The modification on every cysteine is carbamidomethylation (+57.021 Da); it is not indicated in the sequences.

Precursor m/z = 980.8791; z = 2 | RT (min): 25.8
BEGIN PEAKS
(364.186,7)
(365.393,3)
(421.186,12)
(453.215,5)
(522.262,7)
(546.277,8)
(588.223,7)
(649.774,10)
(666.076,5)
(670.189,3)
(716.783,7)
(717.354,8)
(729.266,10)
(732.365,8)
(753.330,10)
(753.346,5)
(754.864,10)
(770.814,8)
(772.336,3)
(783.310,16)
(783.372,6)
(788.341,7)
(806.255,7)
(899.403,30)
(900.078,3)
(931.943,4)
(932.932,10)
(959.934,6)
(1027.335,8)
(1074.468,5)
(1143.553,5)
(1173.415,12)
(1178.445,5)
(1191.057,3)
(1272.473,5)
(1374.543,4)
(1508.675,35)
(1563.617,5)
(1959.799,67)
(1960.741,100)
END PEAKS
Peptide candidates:
1. SADEGQTVFY[Phospho]TCTNCK | 90%
Mods: phosphorylation on Y10
Error: +2.9 ppm
Matched intensity: 35%
Cleavages seen: 5 of 15
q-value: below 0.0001
Order taken from the database: S1-Q6, F9-Y10, T11-T13, N14-K16
Explained peaks:
y3: 421.186
b6: 588.223
y6: 783.310
b8: 788.341
y8: 1173.415
b10: 1178.445
y9: 1272.473
prec: 1960.741

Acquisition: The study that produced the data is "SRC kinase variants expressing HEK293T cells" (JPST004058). In terms of species, the sample is from Homo sapiens. Sample details: strain: HEK293T; material: cell lysate; extract: TiO2 phosphopeptide enrichment. Peptides were produced with trypsin as the protease.